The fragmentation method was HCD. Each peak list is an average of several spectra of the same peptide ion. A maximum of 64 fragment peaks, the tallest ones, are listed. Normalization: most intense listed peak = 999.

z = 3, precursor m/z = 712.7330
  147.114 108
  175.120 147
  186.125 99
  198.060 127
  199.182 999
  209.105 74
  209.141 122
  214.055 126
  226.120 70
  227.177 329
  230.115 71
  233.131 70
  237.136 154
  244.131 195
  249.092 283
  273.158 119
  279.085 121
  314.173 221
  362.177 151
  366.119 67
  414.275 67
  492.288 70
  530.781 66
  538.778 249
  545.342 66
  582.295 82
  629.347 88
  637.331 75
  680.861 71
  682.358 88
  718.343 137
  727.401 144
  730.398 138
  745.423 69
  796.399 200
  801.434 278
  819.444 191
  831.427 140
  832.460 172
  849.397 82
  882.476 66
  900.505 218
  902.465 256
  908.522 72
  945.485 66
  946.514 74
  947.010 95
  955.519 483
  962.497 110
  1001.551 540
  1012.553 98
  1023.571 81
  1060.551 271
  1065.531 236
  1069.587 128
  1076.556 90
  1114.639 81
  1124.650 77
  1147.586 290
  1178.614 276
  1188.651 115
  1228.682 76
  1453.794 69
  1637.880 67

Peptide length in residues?
Residues: 20.

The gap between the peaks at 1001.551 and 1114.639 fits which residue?
Subtraction gives 113.088, which matches the residue mass of leucine or isoleucine (L/I) (113.084).

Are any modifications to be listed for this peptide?
No, nothing to report.

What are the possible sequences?
LISGKPSPQNITVATHMTLK
Estimated probability: 99%

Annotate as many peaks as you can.
147.114 y1, 186.125 internal-GK, 199.182 a2, 226.120 internal-PQ, 227.177 b2, 273.158 internal-SGK, 492.288 y4, 629.347 y5, 637.331 internal-PSPQNI, 727.401 y13++, 730.398 y6, 745.423 b15-H2O++, 801.434 y7, 819.444 y15++, 900.505 y8, 908.522 b9, 946.514 y18-H2O++, 947.010 y18-NH3++, 955.519 y18++, 1001.551 y9, 1114.639 y10, 1228.682 y11, 1453.794 y13, 1637.880 y15

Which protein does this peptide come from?
Uncharacterized HTH-type transcriptional regulator YcjW (ycjW, P77615), residues 313 to 332.

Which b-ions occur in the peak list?
b2 and b9.

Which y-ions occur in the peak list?
y1, y4, y5, y6, y7, y8, y9, y10, y11, y13, y15 and y18.